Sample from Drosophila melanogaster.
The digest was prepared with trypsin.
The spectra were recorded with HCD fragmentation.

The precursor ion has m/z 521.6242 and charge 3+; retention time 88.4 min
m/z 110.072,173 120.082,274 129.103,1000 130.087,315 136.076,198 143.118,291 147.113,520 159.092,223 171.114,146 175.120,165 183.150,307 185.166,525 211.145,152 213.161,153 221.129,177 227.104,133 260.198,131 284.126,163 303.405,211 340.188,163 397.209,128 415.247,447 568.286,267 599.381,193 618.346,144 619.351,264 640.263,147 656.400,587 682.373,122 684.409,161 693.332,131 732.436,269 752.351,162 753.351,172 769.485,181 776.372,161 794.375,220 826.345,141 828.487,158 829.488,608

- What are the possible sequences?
  AVGHVNDTLGPELIK 0.99

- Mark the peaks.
    110.072 immonium H
  129.103 y(1)-H2O
  130.087 y(1)-NH3
  143.118 a(2)
  147.113 y(1)
  171.114 b(2)
  260.198 y(2)
  284.126 int(GPE)
  340.188 int(PEL)
  397.209 int(LGPE)
  599.381 y(5)
  656.400 y(6)
  693.332 b(7)
  769.485 y(7)
  776.372 b(8)-H2O
  794.375 b(8)

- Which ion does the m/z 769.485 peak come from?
  The signal at m/z 769.485 is annotated y(7): the last 7 residues (LGPELIK), charge 1+.

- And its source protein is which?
  Enolase (Eno, P15007), residues 132 to 146.

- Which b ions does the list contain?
  b2, b7 and b8.